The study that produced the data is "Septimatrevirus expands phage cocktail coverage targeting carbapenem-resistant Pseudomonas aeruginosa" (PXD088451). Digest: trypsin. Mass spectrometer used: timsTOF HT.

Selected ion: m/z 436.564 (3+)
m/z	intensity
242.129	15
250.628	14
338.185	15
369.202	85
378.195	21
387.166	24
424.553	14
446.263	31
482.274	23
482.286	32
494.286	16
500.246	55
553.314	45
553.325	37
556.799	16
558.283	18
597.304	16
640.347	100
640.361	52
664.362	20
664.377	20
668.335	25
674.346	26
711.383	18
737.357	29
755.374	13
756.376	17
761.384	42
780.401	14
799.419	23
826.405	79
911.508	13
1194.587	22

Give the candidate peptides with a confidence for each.
LDRDPASALHGR [99%]

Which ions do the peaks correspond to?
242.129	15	?
250.628	14	b4++
338.185	15	?
369.202	85	y3
378.195	21	b7++
387.166	24	int(DRD)
424.553	14	?
446.263	31	?
482.274	23	?
482.286	32	y4
494.286	16	?
500.246	55	b4
553.314	45	?
553.325	37	y5
556.799	16	?
558.283	18	b11-H2O++
597.304	16	b5
640.347	100	y6
640.361	52	?
664.362	20	?
664.377	20	?
668.335	25	b6
674.346	26	?
711.383	18	y7
737.357	29	b7-H2O
755.374	13	b7
756.376	17	?
761.384	42	?
780.401	14	?
799.419	23	?
826.405	79	b8
911.508	13	?
1194.587	22	y11

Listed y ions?
y3, y4, y5, y6, y7 and y11.